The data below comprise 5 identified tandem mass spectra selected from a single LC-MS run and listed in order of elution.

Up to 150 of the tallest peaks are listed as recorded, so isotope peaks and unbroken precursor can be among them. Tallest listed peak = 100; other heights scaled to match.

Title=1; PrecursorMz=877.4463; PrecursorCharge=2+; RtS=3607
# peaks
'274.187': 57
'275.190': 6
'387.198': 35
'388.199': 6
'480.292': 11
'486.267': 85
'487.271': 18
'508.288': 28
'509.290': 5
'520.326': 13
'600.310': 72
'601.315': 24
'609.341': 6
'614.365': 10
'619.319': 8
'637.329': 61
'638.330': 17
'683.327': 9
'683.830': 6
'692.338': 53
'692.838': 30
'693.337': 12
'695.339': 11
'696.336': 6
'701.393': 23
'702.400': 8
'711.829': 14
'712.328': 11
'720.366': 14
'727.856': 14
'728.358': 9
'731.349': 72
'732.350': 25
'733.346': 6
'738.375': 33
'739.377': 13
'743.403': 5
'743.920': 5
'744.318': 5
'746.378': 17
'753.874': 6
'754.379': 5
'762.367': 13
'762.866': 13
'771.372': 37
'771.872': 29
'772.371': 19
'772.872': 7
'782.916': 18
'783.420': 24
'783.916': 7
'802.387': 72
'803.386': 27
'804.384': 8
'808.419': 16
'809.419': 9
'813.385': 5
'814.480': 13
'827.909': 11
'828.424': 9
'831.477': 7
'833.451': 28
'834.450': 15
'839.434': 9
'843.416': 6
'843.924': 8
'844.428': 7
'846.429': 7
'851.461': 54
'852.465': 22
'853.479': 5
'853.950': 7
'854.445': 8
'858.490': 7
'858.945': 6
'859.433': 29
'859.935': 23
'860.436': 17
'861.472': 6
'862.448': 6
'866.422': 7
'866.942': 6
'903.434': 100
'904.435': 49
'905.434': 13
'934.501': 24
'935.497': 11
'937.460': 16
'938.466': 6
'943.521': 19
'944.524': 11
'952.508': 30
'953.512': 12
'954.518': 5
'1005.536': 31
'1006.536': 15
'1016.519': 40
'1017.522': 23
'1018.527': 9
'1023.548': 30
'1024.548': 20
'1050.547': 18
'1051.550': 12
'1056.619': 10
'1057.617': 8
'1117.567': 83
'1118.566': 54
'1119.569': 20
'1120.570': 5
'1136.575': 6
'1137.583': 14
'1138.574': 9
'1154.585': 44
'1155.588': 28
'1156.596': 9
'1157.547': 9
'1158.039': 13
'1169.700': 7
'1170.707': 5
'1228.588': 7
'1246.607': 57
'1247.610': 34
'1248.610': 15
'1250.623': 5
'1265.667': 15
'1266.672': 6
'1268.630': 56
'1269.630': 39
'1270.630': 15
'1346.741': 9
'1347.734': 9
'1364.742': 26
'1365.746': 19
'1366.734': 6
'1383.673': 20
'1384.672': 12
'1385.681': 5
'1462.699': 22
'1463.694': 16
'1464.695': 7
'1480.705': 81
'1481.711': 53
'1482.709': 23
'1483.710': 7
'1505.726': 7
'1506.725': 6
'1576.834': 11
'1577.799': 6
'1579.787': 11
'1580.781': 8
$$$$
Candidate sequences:
1) VLSAHETLTAMNPDVR [0.99]
Elemental formula: C74H124N22O25S
Error: -2.7 ppm
Residues the ladder does not order: P13-D14
Ions assigned:
  274.187 y2
  486.267 y4
  600.310 y5
  731.349 y6
  802.387 y7
  903.434 y8
  1016.519 y9
  1117.567 y10
  1246.607 y11
  1383.673 y12
  692.338 y12++
  727.856 y13++
  771.372 y14++
  827.909 y15++
  508.288 b5
  637.329 b6
  738.375 b7
  851.461 b8
  952.508 b9
  1023.548 b10
  1154.585 b11
  1268.630 b12
  1480.705 b14
  1579.787 b15
  1228.588 y11-H2O
  683.327 y12-H2O++
  762.367 y14-H2O++
  619.319 b6-H2O
  720.366 b7-H2O
  833.451 b8-H2O
  934.501 b9-H2O
  1005.536 b10-H2O
  1136.575 b11-H2O
  1250.623 b12-H2O
  1462.699 b14-H2O
  480.292 a5
  275.190 y2 isotope
  487.271 y4 isotope
  509.290 b5 isotope
  601.315 y5 isotope
  638.330 b6 isotope
  683.830 y12-H2O++ isotope
  692.838 y12++ isotope
  693.337 y12++ 2nd isotope
  728.358 y13++ isotope
  732.350 y6 isotope
  739.377 b7 isotope
  762.866 y14-H2O++ isotope
  771.872 y14++ isotope
  772.371 y14++ 2nd isotope
  772.872 y14++ 3rd isotope
  803.386 y7 isotope
  804.384 y7 2nd isotope
  834.450 b8-H2O isotope
  852.465 b8 isotope
  904.435 y8 isotope
  905.434 y8 2nd isotope
  935.497 b9-H2O isotope
  953.512 b9 isotope
  954.518 b9 2nd isotope
  1006.536 b10-H2O isotope
  1017.522 y9 isotope
  1018.527 y9 2nd isotope
  1024.548 b10 isotope
  1118.566 y10 isotope
  1119.569 y10 2nd isotope
  1120.570 y10 3rd isotope
  1155.588 b11 isotope
  1156.596 b11 2nd isotope
  1247.610 y11 isotope
  1248.610 y11 2nd isotope
  1269.630 b12 isotope
  1270.630 b12 2nd isotope
  1384.672 y12 isotope
  1385.681 y12 2nd isotope
  1463.694 b14-H2O isotope
  1464.695 b14-H2O 2nd isotope
  1481.711 b14 isotope
  1482.709 b14 2nd isotope
  1483.710 b14 3rd isotope
  1580.781 b15 isotope

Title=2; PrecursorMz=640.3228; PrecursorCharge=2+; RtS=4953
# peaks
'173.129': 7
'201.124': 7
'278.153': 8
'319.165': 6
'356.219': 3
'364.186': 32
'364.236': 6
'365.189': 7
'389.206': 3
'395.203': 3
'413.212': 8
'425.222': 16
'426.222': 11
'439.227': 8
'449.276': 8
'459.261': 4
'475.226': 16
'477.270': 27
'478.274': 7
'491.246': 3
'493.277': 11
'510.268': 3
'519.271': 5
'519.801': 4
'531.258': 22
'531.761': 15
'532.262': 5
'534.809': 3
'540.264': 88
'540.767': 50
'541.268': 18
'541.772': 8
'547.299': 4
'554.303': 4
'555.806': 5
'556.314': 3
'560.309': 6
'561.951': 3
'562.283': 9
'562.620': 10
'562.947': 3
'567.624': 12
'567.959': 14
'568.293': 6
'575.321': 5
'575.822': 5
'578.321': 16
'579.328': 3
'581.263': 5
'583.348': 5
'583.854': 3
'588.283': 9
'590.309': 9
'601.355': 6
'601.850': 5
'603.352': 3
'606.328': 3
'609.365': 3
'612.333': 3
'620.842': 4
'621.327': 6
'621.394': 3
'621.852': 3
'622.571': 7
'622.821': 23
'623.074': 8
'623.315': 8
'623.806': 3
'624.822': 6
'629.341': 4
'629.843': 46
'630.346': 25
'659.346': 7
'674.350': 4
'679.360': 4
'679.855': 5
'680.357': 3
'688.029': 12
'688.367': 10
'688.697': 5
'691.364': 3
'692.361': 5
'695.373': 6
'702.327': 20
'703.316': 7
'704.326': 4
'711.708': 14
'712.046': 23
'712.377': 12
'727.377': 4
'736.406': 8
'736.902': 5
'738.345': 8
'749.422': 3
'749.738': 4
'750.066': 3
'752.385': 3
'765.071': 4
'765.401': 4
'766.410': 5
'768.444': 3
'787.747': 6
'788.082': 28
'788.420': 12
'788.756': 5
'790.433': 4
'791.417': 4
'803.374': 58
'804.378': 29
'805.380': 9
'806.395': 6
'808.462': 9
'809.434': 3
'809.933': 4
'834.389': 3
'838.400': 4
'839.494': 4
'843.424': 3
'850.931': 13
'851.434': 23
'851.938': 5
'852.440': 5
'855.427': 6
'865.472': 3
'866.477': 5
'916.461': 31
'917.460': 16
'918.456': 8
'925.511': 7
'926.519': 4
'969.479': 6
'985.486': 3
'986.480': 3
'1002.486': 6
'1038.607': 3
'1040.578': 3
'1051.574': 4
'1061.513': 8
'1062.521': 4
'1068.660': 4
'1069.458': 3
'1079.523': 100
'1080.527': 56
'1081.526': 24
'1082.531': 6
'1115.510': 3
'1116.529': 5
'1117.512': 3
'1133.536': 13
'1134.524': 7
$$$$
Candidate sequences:
1) SIYLTNYFMK [0.99]
Elemental formula: C61H90N12O16S
Error: -0.6 ppm
Residues the ladder does not order: S1-I2
Ions assigned:
  278.153 y2
  425.222 y3
  588.283 y4
  702.327 y5
  803.374 y6
  916.461 y7
  1079.523 y8
  540.264 y8++
  201.124 b2
  364.186 b3
  477.270 b4
  578.321 b5
  692.361 b6
  855.427 b7
  1002.486 b8
  1133.536 b9
  1061.513 y8-H2O
  531.258 y8-H2O++
  459.261 b4-H2O
  560.309 b5-H2O
  674.350 b6-H2O
  838.400 b7-NH3
  173.129 a2
  449.276 a4
  365.189 b3 isotope
  478.274 b4 isotope
  531.761 y8-H2O++ isotope
  532.262 y8-H2O++ 2nd isotope
  540.767 y8++ isotope
  541.268 y8++ 2nd isotope
  541.772 y8++ 3rd isotope
  579.328 b5 isotope
  804.378 y6 isotope
  805.380 y6 2nd isotope
  917.460 y7 isotope
  918.456 y7 2nd isotope
  1062.521 y8-H2O isotope
  1080.527 y8 isotope
  1081.526 y8 2nd isotope
  1082.531 y8 3rd isotope

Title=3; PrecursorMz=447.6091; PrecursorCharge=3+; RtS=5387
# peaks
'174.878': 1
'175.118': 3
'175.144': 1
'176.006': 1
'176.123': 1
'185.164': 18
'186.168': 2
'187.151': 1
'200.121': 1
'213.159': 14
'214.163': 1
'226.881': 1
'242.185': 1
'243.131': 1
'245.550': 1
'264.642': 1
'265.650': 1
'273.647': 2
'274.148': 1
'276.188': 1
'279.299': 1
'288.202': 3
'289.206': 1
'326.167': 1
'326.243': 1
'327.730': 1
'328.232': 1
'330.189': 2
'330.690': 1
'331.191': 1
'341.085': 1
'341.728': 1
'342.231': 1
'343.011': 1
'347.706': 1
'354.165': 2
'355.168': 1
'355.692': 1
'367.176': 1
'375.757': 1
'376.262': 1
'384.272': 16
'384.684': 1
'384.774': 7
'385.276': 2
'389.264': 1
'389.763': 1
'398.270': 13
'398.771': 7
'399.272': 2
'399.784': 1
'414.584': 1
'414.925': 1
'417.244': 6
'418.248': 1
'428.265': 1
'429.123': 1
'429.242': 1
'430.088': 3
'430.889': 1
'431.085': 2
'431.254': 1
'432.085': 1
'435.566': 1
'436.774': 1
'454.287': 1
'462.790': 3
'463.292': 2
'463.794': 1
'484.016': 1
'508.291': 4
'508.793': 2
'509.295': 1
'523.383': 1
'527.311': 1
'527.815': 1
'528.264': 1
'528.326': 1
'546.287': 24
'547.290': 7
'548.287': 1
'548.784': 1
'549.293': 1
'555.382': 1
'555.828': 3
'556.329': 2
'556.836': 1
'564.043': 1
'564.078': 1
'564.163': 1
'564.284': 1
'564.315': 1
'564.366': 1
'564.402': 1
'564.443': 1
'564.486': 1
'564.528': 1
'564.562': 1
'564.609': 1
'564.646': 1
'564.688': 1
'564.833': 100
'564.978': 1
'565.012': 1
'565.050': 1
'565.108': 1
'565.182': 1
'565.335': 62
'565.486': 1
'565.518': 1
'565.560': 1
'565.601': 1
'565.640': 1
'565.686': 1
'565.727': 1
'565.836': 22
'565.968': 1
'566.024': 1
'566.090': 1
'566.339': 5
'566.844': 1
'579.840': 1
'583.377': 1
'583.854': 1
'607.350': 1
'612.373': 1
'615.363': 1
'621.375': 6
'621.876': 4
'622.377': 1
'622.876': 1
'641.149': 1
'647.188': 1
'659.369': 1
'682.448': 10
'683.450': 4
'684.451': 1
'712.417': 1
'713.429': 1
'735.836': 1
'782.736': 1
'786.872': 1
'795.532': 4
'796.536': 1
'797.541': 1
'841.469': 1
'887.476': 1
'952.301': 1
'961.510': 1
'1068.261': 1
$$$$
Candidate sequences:
1) VILKDLIEELR [0.99]
Elemental formula: C61H109N15O18
Error: -1.5 ppm
Residues the ladder does not order: D5-L6
Ions assigned:
  175.118 y1
  288.202 y2
  417.244 y3
  546.287 y4
  273.647 y4++
  659.369 y5
  330.189 y5++
  887.476 y7
  508.291 y8++
  564.833 y9++
  621.375 y10++
  414.584 y10+++
  213.159 b2
  326.243 b3
  682.448 b6
  341.728 b6++
  795.532 b7
  398.270 b7++
  462.790 b8++
  527.311 b9++
  583.854 b10++
  200.121 y3-H2O++
  264.642 y4-H2O++
  555.828 y9-H2O++
  612.373 y10-H2O++
  389.264 b7-H2O++
  185.164 a2
  242.185 internal-LK
  243.131 internal-IE
  176.123 y1 isotope
  186.168 a2 isotope
  214.163 b2 isotope
  274.148 y4++ isotope
  289.206 y2 isotope
  330.690 y5++ isotope
  331.191 y5++ 2nd isotope
  342.231 b6++ isotope
  389.763 b7-H2O++ isotope
  398.771 b7++ isotope
  399.272 b7++ 2nd isotope
  418.248 y3 isotope
  463.292 b8++ isotope
  463.794 b8++ 2nd isotope
  508.793 y8++ isotope
  509.295 y8++ 2nd isotope
  527.815 b9++ isotope
  547.290 y4 isotope
  556.329 y9-H2O++ isotope
  556.836 y9-H2O++ 2nd isotope
  621.876 y10++ isotope
  622.377 y10++ 2nd isotope
  622.876 y10++ 3rd isotope
  683.450 b6 isotope
  684.451 b6 2nd isotope
  796.536 b7 isotope
  797.541 b7 2nd isotope

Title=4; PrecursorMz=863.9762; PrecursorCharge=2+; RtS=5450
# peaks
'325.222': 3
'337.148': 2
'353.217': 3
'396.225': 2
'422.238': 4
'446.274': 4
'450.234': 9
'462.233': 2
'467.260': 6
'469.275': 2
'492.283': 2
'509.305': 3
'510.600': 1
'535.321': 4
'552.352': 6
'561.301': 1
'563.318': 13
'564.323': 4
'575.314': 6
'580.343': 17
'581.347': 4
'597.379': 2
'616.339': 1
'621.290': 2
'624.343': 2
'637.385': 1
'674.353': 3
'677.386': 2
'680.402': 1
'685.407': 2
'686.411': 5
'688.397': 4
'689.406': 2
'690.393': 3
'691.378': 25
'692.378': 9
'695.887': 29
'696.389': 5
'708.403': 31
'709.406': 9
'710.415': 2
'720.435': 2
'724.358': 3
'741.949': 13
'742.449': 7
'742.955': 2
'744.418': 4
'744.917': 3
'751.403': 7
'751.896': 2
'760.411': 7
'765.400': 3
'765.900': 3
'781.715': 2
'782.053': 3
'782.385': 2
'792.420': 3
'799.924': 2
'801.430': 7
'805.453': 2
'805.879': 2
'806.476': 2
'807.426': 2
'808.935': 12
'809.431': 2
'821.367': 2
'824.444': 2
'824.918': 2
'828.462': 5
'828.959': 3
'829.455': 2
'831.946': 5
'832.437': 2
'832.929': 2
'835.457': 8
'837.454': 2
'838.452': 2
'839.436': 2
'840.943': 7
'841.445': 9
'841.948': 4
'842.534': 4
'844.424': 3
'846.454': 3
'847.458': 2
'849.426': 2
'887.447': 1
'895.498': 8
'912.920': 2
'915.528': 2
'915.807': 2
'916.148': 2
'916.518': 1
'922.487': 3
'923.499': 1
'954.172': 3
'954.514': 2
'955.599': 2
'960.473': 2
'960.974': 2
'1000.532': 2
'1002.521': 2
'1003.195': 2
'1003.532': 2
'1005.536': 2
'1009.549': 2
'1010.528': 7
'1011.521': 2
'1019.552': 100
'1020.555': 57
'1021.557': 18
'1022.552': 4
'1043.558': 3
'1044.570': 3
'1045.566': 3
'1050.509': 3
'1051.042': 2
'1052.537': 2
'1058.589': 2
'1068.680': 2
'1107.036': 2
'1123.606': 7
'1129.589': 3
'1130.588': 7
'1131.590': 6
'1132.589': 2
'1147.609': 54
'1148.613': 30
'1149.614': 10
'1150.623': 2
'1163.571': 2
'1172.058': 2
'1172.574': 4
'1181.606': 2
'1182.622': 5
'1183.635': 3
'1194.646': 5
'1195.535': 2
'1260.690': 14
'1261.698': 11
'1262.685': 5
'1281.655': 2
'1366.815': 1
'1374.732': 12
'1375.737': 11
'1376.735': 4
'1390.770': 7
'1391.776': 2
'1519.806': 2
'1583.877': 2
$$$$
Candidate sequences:
1) APALNIQPSFIEALSR [0.99]
Elemental formula: C78H127N21O23
Error: -2.0 ppm
Residues the ladder does not order: P2-A3, A13-R16
Ions assigned:
  446.274 y4
  575.314 y5
  688.397 y6
  835.457 y7
  922.487 y8
  1019.552 y9
  1147.609 y10
  1260.690 y11
  1374.732 y12
  744.418 y13++
  828.462 y15++
  353.217 b4
  467.260 b5
  580.343 b6
  708.403 b7
  805.453 b8
  1002.521 y9-NH3
  1129.589 y10-H2O
  1130.588 y10-NH3
  450.234 b5-NH3
  563.318 b6-NH3
  690.393 b7-H2O
  691.378 b7-NH3
  325.222 a4
  552.352 a6
  396.225 internal-PALN
  469.275 internal-LNIQ
  509.305 internal-PALNI
  564.323 b6-NH3 isotope
  581.347 b6 isotope
  689.406 y6 isotope
  692.378 b7-NH3 isotope
  709.406 b7 isotope
  710.415 b7 2nd isotope
  744.917 y13++ isotope
  828.959 y15++ isotope
  829.455 y15++ 2nd isotope
  1003.532 y9-NH3 isotope
  1020.555 y9 isotope
  1021.557 y9 2nd isotope
  1022.552 y9 3rd isotope
  1131.590 y10-NH3 isotope
  1132.589 y10-NH3 2nd isotope
  1148.613 y10 isotope
  1149.614 y10 2nd isotope
  1150.623 y10 3rd isotope
  1261.698 y11 isotope
  1375.737 y12 isotope
  1376.735 y12 2nd isotope

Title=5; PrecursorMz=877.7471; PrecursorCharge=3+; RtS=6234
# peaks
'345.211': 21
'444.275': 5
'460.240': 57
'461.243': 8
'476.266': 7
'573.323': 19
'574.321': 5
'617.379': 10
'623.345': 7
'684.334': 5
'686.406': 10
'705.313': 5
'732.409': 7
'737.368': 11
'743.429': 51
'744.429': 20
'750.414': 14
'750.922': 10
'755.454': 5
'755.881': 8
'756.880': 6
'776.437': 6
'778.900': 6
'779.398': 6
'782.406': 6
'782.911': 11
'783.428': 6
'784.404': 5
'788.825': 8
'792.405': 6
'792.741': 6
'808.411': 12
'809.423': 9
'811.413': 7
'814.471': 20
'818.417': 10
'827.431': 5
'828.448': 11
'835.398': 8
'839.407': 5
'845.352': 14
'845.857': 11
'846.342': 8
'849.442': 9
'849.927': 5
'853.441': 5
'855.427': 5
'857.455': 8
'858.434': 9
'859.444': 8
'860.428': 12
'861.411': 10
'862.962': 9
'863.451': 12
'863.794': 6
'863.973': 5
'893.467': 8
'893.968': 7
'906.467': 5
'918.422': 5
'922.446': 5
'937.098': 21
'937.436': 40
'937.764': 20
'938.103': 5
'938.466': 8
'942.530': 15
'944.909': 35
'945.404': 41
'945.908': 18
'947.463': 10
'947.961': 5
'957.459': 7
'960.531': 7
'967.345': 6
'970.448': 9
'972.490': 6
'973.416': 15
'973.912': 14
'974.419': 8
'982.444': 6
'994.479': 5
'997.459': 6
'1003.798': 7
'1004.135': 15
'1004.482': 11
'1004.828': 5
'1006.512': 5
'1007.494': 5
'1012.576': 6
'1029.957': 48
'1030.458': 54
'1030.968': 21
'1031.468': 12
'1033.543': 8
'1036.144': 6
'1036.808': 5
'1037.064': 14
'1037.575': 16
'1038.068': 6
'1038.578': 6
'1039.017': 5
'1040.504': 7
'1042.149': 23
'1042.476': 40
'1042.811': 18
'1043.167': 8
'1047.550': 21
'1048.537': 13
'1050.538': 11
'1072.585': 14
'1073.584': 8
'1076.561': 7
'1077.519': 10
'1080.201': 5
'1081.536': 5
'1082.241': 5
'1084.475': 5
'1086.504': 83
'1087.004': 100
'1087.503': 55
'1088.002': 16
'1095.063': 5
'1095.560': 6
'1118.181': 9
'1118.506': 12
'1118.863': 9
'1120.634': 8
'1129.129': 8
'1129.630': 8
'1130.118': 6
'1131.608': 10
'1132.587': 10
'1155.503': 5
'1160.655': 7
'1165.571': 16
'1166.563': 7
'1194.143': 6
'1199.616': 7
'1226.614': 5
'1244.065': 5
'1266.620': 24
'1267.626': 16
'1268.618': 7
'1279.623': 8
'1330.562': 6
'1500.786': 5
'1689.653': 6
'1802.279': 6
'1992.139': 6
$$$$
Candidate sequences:
1) GSMGFDAATETYVDMIQAGIIDPTK [0.90]
Elemental formula: C114H179N27O40S2
Error: -1.9 ppm
Residues the ladder does not order: G1-T11, Y12-V13, D14-I16, P23-K25
Ions assigned:
  345.211 y3
  460.240 y4
  573.323 y5
  686.406 y6
  743.429 y7
  814.471 y8
  942.530 y9
  782.406 y14++
  1330.562 b13
  461.243 y4 isotope
  574.321 y5 isotope
  744.429 y7 isotope
  782.911 y14++ isotope

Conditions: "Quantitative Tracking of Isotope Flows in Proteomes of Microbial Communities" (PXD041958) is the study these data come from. Chemoautotrophic acid mine drainage biofilms grown in laboratory bioreactors with (15NH4)2SO4 as nitrogen source; whole-cell protein extract digested and analysed by LC-MS/MS on an LTQ Orbitrap Velos with Orbitrap MS2. Proteins were subjected to digestion with trypsin. Mass spectrometer LTQ Orbitrap Velos, fragmentation CID.